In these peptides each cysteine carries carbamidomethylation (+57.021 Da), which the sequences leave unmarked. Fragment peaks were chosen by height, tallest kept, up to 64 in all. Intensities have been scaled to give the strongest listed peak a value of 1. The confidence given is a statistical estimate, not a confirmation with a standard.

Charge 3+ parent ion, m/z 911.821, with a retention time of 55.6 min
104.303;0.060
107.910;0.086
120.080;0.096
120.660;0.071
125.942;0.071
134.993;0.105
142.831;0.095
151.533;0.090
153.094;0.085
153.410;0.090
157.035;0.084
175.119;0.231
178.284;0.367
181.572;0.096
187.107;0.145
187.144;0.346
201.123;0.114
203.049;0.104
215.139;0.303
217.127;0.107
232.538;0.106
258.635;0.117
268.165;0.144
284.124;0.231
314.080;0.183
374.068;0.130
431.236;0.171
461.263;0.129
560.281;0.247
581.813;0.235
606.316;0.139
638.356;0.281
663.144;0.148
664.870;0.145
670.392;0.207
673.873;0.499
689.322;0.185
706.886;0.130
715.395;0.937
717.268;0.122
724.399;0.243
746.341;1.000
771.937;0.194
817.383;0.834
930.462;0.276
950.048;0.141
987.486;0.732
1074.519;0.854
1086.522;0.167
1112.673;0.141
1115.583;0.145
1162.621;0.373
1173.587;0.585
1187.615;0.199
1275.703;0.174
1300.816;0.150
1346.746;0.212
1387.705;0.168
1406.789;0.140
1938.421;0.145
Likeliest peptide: TIEGLRGPPPSGIATLVSGIAGEEQQR 0.99
PTMs: none | Chemical formula: C117H197N35O40 | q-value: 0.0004 | Neutral mass: 2732.441 Da
Labelled peaks:
104.303;0.060 "none"
107.910;0.086 "none"
120.080;0.096 "none"
120.660;0.071 "none"
125.942;0.071 "none"
134.993;0.105 "none"
142.831;0.095 "none"
151.533;0.090 "none"
153.094;0.085 "none"
153.410;0.090 "none"
157.035;0.084 "none"
175.119;0.231 "y1"
178.284;0.367 "none"
181.572;0.096 "none"
187.107;0.145 "int. VS"
187.144;0.346 "a2"
201.123;0.114 "none"
203.049;0.104 "none"
215.139;0.303 "b2"
217.127;0.107 "none"
232.538;0.106 "none"
258.635;0.117 "none"
268.165;0.144 "none"
284.124;0.231 "none"
314.080;0.183 "none"
374.068;0.130 "none"
431.236;0.171 "y3"
461.263;0.129 "b9(2+)"
560.281;0.247 "y4"
581.813;0.235 "b12(2+)"
606.316;0.139 "none"
638.356;0.281 "b13(2+)"
663.144;0.148 "none"
664.870;0.145 "b14-H2O(2+)"
670.392;0.207 "b6"
673.873;0.499 "b14(2+)"
689.322;0.185 "y5"
706.886;0.130 "none"
715.395;0.937 "b15-H2O(2+)"
717.268;0.122 "none"
724.399;0.243 "b15(2+)"
746.341;1.000 "y6"
771.937;0.194 "b16-H2O(2+)"
817.383;0.834 "y7"
930.462;0.276 "y8"
950.048;0.141 "b20-H2O(2+)"
987.486;0.732 "y9"
1074.519;0.854 "y10"
1086.522;0.167 "none"
1112.673;0.141 "none"
1115.583;0.145 "none"
1162.621;0.373 "b12"
1173.587;0.585 "y11"
1187.615;0.199 "none"
1275.703;0.174 "b13"
1300.816;0.150 "none"
1346.746;0.212 "b14"
1387.705;0.168 "y13"
1406.789;0.140 "none"
1938.421;0.145 "none"

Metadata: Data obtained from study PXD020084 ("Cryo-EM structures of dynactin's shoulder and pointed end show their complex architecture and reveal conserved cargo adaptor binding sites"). Sample species: Homo sapiens. Structural study of the dynactin complex combining cryo-EM with crosslinking mass spectrometry to build models of the shoulder and pointed end. Purified dynactin was crosslinked with BS3, digested, and crosslinked peptides were enriched by strong cation exchange and size exclusion chromatography fractionation before LC-MS/MS; crosslinks support subunit assignment. Sample conditions: run type: fraction series; material: purified dynactin complex from brain; treatment: BS3 crosslinking; dose: 1.5 mM BS3; time: 2 hours crosslinking at 4 °C; extract: peptide size exclusion crosslink enrichment; fraction: SEC fraction 10. The peptides result from digestion with trypsin. Recorded on Orbitrap Fusion Lumos.